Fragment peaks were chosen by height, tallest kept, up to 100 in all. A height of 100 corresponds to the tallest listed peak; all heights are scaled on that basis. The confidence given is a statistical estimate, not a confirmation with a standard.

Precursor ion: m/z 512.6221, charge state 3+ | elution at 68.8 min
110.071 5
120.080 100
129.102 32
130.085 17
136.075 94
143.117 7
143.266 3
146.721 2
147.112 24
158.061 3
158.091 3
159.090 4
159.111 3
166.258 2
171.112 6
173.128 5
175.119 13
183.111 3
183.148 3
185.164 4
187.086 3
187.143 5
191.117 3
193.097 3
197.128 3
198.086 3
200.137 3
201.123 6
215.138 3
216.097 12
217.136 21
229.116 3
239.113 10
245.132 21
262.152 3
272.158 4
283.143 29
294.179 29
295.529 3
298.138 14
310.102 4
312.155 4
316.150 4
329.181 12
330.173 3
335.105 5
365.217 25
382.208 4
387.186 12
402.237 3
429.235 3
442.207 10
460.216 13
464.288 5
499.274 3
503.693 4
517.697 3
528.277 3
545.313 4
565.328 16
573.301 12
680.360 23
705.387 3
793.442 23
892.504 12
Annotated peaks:
  120.080 imm(F)
  129.102 y1-H2O
  130.085 y1-NH3
  143.117 int AV-CO
  147.112 y1
  171.112 int AV
  173.128 int LS-CO
  183.111 y3(2+)
  198.086 int SQ-H2O
  201.123 int LS
  216.097 int SQ
  217.136 a2
  229.116 int LD
  245.132 b2
  272.158 int TVA
  294.179 y2
  298.138 int DTV-H2O
  316.150 int DTV
  329.181 int LSQ
  365.217 y3
  387.186 int DTVA
  402.237 y11(3+)
  442.207 b4-H2O
  460.216 b4
  464.288 y4
  565.328 y5
  573.301 b5
  680.360 y6
  793.442 y7
  892.504 y8
What it could be:
* MLSQIAVLDTVAFK - 99%
Mods: none
Share of listed intensity explained: 65%
Bonds covered: 12 of 13
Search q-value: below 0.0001
Protein's organism: Phaeodactylum tricornutum
Order not fixed by the main ion series: M1-L2

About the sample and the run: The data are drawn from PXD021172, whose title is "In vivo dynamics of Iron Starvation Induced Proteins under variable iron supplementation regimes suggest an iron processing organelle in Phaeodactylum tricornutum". Material from Phaeodactylum tricornutum was analysed. Sample conditions: material: cells. Protein digestion was performed with trypsin. The spectra were recorded on Q Exactive Plus.